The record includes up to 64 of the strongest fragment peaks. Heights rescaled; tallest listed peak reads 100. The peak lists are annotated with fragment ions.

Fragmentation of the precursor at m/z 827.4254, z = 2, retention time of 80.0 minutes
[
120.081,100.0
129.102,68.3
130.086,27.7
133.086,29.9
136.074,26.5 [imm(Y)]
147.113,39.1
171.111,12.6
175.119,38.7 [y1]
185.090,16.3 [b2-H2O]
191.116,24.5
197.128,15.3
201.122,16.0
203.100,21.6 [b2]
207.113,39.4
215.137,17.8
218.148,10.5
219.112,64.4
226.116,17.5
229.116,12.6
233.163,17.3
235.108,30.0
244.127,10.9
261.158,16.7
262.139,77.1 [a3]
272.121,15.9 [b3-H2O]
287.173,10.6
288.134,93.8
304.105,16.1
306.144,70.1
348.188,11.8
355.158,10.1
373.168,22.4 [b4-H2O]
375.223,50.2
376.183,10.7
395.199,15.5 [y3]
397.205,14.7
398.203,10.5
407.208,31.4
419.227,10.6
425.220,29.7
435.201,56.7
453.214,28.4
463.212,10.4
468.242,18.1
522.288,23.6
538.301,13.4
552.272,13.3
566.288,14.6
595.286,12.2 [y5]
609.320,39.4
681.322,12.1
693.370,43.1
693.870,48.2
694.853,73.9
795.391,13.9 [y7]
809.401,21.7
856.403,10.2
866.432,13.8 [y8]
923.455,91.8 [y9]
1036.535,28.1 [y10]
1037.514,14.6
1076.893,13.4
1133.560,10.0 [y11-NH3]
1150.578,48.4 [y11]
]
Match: TTSTINLGASLAEYGR, probability 99%
Monoisotopic mass: 1652.8370 Da
Precursor error: -0.4 ppm
Bonds covered: 9 of 15
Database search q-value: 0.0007
Measured neutral mass: 1652.836 Da

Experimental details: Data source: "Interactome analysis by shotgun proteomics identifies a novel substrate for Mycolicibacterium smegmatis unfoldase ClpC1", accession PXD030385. The material is from Mycolicibacterium smegmatis MC2 155. Sample conditions: strain: MC2155; treatment: anti-FLAG co-immunoprecipitation. Peptides were produced with trypsin as the protease. Which instrument? Q Exactive.